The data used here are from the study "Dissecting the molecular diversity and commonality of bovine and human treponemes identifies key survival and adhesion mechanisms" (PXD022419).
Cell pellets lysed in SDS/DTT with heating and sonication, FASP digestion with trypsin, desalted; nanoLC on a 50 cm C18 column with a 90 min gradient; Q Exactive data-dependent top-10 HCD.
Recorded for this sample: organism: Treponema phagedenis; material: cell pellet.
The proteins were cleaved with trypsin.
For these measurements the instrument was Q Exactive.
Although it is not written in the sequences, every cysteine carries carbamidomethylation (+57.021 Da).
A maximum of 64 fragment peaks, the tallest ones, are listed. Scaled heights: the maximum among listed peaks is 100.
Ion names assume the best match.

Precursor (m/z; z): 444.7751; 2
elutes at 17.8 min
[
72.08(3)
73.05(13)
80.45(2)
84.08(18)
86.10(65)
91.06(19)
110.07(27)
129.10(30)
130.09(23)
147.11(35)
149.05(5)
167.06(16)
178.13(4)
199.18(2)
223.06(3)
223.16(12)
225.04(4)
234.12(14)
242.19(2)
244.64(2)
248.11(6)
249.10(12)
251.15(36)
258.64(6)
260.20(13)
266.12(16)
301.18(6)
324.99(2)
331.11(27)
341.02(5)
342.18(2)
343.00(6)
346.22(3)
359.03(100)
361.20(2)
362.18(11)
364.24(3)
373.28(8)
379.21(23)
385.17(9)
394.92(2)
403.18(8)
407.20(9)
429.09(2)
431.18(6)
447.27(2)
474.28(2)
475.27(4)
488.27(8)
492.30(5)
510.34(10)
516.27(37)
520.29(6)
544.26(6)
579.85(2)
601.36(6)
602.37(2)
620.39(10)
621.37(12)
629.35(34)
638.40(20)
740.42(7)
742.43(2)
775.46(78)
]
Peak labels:
84.08  imm K-NH3
86.10  imm L/I
110.07  imm H
129.10  y1-H2O
130.09  y1-NH3
147.11  y1
223.16  a2
242.19  y2-H2O
251.15  b2
258.64  b4++
260.20  y2
266.12  HQ internal
361.20  b3-H2O
362.18  b3-NH3
364.24  HLL internal
373.28  y3
379.21  b3
403.18  HQH internal
488.27  a4
492.30  QHLL internal
510.34  y4
516.27  b4
601.36  a5
621.37  y5-NH3
629.35  b5
638.40  y5
742.43  b6
775.46  y6
Potential peptides:
1) IHQHLLK (near certain)
Precursor error: +1.7 ppm
Matched intensity: 63%
Bonds covered: 6 of 6
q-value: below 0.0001
Precursor neutral mass: 887.536 Da
Residues the ladder does not order: none